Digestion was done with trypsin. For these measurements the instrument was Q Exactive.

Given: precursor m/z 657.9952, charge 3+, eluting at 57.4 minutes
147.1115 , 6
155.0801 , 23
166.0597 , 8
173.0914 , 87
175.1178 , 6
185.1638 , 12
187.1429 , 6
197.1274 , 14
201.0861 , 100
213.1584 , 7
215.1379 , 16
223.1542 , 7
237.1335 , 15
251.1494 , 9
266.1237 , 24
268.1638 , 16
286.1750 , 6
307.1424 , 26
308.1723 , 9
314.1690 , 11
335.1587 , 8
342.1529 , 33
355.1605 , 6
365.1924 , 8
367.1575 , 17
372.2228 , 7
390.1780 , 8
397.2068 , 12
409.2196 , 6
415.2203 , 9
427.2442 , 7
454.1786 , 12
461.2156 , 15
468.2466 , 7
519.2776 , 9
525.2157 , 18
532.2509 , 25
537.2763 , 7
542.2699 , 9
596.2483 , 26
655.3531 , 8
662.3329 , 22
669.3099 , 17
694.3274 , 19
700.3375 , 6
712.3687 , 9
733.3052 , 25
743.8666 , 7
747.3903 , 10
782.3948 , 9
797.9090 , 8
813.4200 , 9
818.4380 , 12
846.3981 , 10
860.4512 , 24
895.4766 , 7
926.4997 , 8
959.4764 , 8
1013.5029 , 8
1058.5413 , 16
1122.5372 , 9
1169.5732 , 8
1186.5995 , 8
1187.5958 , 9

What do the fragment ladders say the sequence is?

The uncharged mass of the precursor at m/z 657.9952 (3+) is 1970.964 Da.

y series from the C-terminal end, starting value H2O + H+ (19.018):
y1 147.1115: +128.0937 = K
y2 307.1424: +160.0309 = C(+57.02)
y3 454.1786: +147.0362 = M(+15.99)
y4 525.2157: +71.0371 = A
y5 596.2483: +71.0326 = A
y6 733.3052: +137.0569 = H
y7 846.3981: +113.0929 = L/I
y8 959.4764: +113.0783 = L/I
y9 1122.5372: +163.0608 = Y
From the final y ion to the full peptide (MH+): 849.43 = a gap that this step does not resolve

The b series is read from the N-terminus and starts from a proton (1.007):
b2 201.0861: +200.0788 = possibly A + E
b3 314.1690: +113.0829 = L/I
b4 415.2203: +101.0513 = T
b 1013.5029: +598.2826 = a gap that this step does not resolve

Across the two ladders, b 415.2203 to the complement of y 1122.5372: 435.22 = a gap that this step does not resolve

These singly charged ions give only part of the sequence: <gap 200.0788>LT<gap 435.22>YLLHAAM(+15.99)C(+57.02)K. L stands for leucine or isoleucine, which have the same mass.

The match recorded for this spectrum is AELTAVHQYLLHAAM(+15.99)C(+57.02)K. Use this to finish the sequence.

The gap of 200.0788 is AE, calculated 200.080.
The gap of 435.22 is AVHQ, calculated 435.223.
Calculated mass 1970.971 Da; observed 1970.964 Da.

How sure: confident
Matched peaks: 147.1115: y1 | 173.0914: a2 | 187.1429: int LT-CO | 197.1274: int LT-H2O | 201.0861: b2 | 215.1379: int LT | 223.1542: int LH-CO | 237.1335: int VH | 251.1494: int LH | 266.1237: int HQ | 286.1750: a3 | 307.1424: y2 | 308.1723: int AVH | 314.1690: b3 | 335.1587: y6-CH4SO²⁺ | 365.1924: int VHQ | 367.1575: y6²⁺ | 390.1780: y3-CH4SO | 397.2068: b4-H2O | 409.2196: int TAVH | 415.2203: b4 | 454.1786: y3 | 461.2156: y4-CH4SO | 468.2466: b5-H2O | 525.2157: y4 | 532.2509: y5-CH4SO | 542.2699: int HQYL | 596.2483: y5 | 662.3329: y11-CH4SO²⁺ | 669.3099: y6-CH4SO | 694.3274: y11²⁺ | 733.3052: y6 | 743.8666: y12²⁺ | 782.3948: y7-CH4SO | 846.3981: y7 | 895.4766: y8-CH4SO | 959.4764: y8 | 1013.5029: b9 | 1058.5413: y9-CH4SO | 1122.5372: y9 | 1186.5995: y10-CH4SO | 1187.5958: y10-CH4SO iso1